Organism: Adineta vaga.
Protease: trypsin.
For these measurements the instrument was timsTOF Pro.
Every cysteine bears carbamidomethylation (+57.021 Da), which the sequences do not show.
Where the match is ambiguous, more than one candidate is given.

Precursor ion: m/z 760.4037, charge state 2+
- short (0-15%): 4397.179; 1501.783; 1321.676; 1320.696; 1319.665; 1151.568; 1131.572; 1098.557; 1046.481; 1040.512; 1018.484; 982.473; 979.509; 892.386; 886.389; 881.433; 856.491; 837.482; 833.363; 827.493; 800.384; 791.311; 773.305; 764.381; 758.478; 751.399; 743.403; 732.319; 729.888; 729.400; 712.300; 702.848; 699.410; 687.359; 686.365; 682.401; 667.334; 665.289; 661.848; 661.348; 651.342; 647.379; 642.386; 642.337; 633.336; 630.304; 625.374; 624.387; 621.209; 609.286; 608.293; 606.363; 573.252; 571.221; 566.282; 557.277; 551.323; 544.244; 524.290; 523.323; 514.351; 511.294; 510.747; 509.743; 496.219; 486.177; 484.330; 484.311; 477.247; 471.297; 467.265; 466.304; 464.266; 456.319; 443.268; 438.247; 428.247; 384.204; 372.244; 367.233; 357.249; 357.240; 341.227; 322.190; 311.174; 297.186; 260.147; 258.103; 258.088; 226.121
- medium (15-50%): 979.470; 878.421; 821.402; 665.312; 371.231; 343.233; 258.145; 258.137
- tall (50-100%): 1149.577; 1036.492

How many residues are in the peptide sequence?
The peptide is 16 residues long.

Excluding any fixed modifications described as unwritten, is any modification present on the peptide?
No.

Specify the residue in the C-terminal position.
Lysine, written K.

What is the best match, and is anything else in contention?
{"TVGIIGTGGVGMCAVK": "99%"}

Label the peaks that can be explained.
mz,ion
477.247,y4
608.293,y5
665.312,y6
764.381,y7
821.402,y8
878.421,y9
979.470,y10
1036.492,y11
1149.577,y12
1319.665,y14
258.145,b3
371.231,b4
484.311,b5
642.386,b7
699.410,b8
1018.484,y11-H2O
509.743,y11-H2O^2
1131.572,y12-H2O
566.282,y12-H2O^2
651.342,y14-H2O^2
466.304,b5-H2O
523.323,b6-H2O
837.482,b10-H2O
343.233,a4
456.319,a5
751.399,parent-H2O^2

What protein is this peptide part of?
Fibronectin type-III domain-containing protein (EDS130_LOCUS22578, A0A814SP25, Adineta ricciae), residues 2965 to 2980 (shared; other genes: 3).

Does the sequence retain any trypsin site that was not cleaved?
No missed cleavages.

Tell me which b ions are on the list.
b3, b4, b5, b7 and b8.